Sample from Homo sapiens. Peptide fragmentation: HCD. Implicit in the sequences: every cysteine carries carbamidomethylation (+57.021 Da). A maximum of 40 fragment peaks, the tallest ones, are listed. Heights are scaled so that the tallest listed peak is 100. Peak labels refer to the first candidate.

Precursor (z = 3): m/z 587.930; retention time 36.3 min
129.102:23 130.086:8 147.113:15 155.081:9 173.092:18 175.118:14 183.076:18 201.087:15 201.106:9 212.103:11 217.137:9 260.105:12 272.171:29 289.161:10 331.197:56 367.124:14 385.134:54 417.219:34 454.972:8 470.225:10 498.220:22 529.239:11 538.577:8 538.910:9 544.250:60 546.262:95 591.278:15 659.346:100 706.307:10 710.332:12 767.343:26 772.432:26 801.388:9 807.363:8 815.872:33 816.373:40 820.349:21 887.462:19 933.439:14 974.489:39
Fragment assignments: y14+++ at 544.250 | y3 at 331.197 | y14++ 13C at 816.373 | y14++ at 815.872 | y13++ at 767.343 | y1-H2O at 129.102 | y7 at 820.349 | y5 at 591.278 | y1 at 147.113 | y8 at 933.439 | y6 at 706.307 | a2 at 201.106 | y1-NH3 at 130.086 | y14-NH3++ at 807.363
ID: MPNENDKLNDMEPSK (99%)
Molecular formula: C71H116N20O28S2; Theoretical neutral mass: 1760.7709 Da; Intensity explained: 35%; Bonds covered: 8 of 14; Source protein: Vesicle-associated membrane protein-associated protein A (VAPA, Q9P0L0); Residues: 132-146; Precursor neutral mass: 1760.768 Da